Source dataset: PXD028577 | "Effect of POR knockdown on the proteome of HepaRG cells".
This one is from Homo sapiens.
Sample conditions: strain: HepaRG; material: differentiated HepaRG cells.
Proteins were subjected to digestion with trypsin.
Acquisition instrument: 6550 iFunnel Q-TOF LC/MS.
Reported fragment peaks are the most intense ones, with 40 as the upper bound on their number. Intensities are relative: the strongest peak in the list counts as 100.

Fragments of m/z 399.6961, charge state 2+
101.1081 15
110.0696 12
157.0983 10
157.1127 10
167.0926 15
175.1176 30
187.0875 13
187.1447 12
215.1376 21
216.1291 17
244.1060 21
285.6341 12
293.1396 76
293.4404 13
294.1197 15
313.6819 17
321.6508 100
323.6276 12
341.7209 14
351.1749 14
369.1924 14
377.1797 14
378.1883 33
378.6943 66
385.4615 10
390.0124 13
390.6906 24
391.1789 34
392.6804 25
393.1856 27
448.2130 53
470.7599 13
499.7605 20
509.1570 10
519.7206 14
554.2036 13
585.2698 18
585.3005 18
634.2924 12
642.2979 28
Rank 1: (+43.01)-LGHASDR
Assignment confidence: 90%
PTMs: carbamylation on the N-terminus | Chemical formula: C31H51N13O12 | Calculated monoisotopic mass: 797.3780 Da | Error: -0.5 ppm | Protein: Transketolase (TKT, P29401) | Location: 328-334 | Protein's organism: Homo sapiens | Observed mass: 797.378 Da | Residues whose order the peaks leave open: S5-D6
Labelled peaks: 175.1176 -> y1, 377.1797 -> y3, 448.2130 -> y4, 585.2698 -> y5, 293.1396 -> y5^2, 642.2979 -> y6, 321.6508 -> y6^2, 157.0983 -> b1, 351.1749 -> b3, 390.6906 -> parent-H2O^2, 391.1789 -> parent-NH3^2, 110.0696 -> imm H